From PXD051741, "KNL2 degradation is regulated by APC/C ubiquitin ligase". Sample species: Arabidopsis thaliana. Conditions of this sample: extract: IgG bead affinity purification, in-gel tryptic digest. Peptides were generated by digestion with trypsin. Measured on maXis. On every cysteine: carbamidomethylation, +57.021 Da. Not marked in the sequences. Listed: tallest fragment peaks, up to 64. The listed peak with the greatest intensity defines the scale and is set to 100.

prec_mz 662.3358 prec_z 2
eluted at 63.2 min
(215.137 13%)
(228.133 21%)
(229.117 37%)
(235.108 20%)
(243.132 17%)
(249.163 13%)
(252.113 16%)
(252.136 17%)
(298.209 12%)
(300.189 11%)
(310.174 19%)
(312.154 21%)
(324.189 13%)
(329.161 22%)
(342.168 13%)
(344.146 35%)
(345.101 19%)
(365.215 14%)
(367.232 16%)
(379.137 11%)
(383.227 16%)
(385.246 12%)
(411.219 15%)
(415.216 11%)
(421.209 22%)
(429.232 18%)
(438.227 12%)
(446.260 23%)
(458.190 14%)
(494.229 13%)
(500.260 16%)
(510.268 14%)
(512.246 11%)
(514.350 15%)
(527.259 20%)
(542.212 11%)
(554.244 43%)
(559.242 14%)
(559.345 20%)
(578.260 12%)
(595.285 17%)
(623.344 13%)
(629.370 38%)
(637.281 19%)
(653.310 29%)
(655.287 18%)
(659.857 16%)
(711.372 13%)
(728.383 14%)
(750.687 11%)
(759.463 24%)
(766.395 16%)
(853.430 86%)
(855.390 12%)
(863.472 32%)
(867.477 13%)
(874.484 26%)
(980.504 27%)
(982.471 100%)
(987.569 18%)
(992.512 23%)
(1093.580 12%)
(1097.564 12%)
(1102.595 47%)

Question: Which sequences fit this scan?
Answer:
  DIIESLVDEYK, probability 0.99

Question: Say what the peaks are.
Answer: y8 at 982.471; y7 at 853.430; y4 at 554.244; b2 at 229.117; internal VDE at 344.146; y5 at 653.310; y3-H2O at 421.209; y2 at 310.174; internal ESLV at 429.232; y6 at 766.395; b3-H2O at 324.189; internal SLVD at 415.216; internal SLV at 300.189